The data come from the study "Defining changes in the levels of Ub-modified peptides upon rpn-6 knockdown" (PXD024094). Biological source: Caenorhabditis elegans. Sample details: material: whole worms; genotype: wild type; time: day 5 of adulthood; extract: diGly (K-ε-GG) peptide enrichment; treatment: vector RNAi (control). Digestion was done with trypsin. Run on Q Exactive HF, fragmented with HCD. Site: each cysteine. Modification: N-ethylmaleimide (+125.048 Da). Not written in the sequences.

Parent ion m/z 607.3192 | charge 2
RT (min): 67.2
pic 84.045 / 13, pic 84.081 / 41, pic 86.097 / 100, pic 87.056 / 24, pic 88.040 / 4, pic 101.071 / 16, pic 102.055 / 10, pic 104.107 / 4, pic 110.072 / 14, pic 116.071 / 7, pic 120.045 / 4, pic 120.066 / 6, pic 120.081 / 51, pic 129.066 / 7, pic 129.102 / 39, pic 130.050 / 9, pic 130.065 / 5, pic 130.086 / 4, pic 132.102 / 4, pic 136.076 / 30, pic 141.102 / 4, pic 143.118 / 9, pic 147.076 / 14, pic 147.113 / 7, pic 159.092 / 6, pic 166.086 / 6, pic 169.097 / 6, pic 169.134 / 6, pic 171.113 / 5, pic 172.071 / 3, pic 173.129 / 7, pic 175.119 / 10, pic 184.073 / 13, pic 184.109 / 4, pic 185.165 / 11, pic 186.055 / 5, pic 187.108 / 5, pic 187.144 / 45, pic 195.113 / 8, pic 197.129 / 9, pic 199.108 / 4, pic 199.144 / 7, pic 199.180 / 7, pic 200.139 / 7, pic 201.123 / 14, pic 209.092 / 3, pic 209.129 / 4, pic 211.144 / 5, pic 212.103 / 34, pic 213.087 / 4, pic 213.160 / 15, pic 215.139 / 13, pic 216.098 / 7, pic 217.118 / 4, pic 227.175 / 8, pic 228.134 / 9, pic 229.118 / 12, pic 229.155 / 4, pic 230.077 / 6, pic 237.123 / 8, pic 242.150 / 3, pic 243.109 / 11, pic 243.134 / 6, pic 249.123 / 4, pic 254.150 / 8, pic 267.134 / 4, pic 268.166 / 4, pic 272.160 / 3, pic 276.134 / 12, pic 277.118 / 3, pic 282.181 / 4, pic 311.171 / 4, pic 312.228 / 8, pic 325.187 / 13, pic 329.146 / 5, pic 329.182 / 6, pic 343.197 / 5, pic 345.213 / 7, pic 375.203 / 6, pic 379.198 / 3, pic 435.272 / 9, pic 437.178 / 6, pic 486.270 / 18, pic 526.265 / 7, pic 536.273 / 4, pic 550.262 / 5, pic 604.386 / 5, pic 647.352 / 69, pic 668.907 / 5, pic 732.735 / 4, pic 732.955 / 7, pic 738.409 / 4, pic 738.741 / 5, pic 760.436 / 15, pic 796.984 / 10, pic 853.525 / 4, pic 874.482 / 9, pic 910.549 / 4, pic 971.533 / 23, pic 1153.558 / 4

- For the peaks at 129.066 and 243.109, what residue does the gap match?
  Observed 114.043, residue mass 114.043, matched to asparagine (N).

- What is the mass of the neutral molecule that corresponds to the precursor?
  A neutral mass of 1212.624 Da follows from (m/z − 1.00728) × 2.

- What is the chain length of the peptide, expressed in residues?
  Residue count: 11.

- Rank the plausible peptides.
  AGNPNIPDLFR
How sure: 99%

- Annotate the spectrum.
  175.119: y1
435.272: y3
647.352: y5
760.436: y6
874.482: y7
971.533: y8
486.270: y8^2
129.066: b2
243.109: b3
437.178: b5-NH3
550.262: b6-NH3
101.071: a2
325.187: internal PNI
86.097: immonium L/I
87.056: immonium N
88.040: immonium D
120.081: immonium F

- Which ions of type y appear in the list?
  y1, y3, y5, y6, y7 and y8.

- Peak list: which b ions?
  b2 and b3.

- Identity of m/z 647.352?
  At m/z 647.352: y5, corresponding to the last 5 residues (PDLFR), charge 1+.

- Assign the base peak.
  m/z 86.097 is assigned as immonium L/I, that is, the immonium ion of leucine or isoleucine.